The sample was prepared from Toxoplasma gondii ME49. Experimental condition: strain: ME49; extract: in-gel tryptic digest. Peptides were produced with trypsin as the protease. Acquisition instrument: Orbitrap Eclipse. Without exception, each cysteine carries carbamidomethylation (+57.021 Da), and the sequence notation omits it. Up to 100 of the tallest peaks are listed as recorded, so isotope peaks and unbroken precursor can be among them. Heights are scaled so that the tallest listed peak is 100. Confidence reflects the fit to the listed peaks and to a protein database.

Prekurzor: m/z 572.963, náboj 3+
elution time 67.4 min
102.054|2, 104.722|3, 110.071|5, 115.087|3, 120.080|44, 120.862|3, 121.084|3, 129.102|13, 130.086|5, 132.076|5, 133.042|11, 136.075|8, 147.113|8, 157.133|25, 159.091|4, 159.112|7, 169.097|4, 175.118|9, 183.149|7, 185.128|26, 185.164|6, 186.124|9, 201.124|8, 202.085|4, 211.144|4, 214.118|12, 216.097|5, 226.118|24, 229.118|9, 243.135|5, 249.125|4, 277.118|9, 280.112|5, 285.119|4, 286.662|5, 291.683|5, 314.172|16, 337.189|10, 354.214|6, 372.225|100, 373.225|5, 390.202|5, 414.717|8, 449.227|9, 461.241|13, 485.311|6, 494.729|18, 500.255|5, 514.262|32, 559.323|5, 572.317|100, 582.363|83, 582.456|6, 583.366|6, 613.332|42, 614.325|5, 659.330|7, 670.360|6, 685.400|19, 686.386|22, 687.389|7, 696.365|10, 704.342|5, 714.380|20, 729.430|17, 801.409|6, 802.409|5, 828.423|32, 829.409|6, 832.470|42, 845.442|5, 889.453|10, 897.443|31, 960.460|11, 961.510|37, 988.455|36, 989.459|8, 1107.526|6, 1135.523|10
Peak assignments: y1 +K (147.113), y3 +PQ (372.225), y4 +L (485.311), y5 +P (582.363), y5++ (291.683), y6 +F (729.430), b4 (514.262), b5 +V (613.332), b6 +T (714.380), b7 +N (828.423), b7++ (414.717), b8 +C (988.455), b8++ (494.729), b9 +F (1135.523), y1-H2O (129.102), y1-NH3 (130.086), y3-H2O (354.214), b4-NH3++ (249.125), b6-H2O (696.365), a6 (686.386), a8 (960.460), a9 (1107.526), int PL-CO (183.149), int VT (201.124), int PL (211.144), int TN (216.097), int PQ (226.118), int EV (229.118), int LE (243.135), imm. E (102.054), imm. F (120.080), imm. C(cam) (133.042), imm. F 13C (121.084), y3 13C (373.225), y5 13C (583.366), a6 13C (687.389), b8 13C (989.459)
Plausible peptides:
#1 DRLEVTNCFPLPQK, very strong
PTMs: only the fixed ones
Molecular formula: C75H121N21O23S
Theoretical neutral mass: 1715.8665 Da
Intensity explained: 56%
Bond coverage: 9 of 13
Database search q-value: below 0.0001
Taxon: Toxoplasma gondii
Stretches of unproven order: D1-E4, P12-Q13
Apparently also in the isolation window: ALEFIPNSVR (2+), giving y1 (175.118), b2 (185.128), b3 (314.172), b4 (461.241), y5 (572.317), y6 (685.400), y7 (832.470), y8 (961.510)